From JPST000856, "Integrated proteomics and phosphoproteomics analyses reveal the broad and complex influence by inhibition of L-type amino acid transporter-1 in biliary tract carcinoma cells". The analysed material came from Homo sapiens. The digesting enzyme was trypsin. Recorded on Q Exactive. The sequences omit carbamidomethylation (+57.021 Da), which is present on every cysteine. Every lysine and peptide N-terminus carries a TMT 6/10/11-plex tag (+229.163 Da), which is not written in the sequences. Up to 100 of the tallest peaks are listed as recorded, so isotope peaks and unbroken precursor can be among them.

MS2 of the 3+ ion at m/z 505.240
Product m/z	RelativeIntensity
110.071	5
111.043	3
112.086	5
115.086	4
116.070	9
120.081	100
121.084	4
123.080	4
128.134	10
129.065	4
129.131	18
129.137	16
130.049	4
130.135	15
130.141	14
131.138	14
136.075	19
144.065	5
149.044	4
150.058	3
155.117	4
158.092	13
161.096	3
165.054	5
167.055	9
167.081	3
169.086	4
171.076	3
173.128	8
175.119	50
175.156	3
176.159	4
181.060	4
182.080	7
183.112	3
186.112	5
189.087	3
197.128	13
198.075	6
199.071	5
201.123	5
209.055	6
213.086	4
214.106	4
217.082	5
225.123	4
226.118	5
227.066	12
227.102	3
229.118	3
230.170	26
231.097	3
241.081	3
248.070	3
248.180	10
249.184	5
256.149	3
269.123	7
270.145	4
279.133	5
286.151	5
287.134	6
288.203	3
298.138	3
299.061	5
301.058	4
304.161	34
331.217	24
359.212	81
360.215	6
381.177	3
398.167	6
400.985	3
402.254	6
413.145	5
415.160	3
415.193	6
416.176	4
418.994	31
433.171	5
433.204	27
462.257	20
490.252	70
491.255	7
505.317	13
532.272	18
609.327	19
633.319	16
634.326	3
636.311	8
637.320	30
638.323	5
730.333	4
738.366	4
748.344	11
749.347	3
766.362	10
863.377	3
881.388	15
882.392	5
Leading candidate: EMFEDTVEER
Est. probability: 99%
Elemental formula: C61[13C]4H101N14[15N]O24S
Bond coverage: 9 of 9
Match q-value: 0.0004
Protein: Histone-binding protein RBBP7 (RBBP7, Q16576)
Position in protein: 5-14
Taxon: Homo sapiens
Precursor neutral mass: 1512.698 Da
Order not fixed by the main ion series: none
Peak labels: y1 (175.12); y2 (304.16); y3 (433.20); y4 (532.27); y5 (633.32); y6 (748.34); b1 (359.21); b2 (490.25); b3 (637.32); b4 (766.36); b5 (881.39); y1-17 (158.09); y2-18 (286.15); y2-17 (287.13); y3-18 (415.19); y3-17 (416.18); y6-18 (730.33); b5-18 (863.38); a1 (331.22); a2 (462.26); a3 (609.33); a4 (738.37); internal TV-28 (173.13); internal TV-18 (183.11); internal DT-28 (189.09); internal DT-18 (199.07); internal TV (201.12); internal DT (217.08); internal VE (229.12); imm R-17 (112.09); imm F (120.08); intact tag (230.17); tag reporter (128.13); tag reporter (129.13); tag reporter (129.14); tag reporter (130.14); tag reporter (130.14); tag reporter (131.14); imm F isotope (121.08); b1 isotope (360.22); b2 isotope (491.26); y5 isotope (634.33); b3 isotope (638.32); y6 isotope (749.35); b5 isotope (882.39)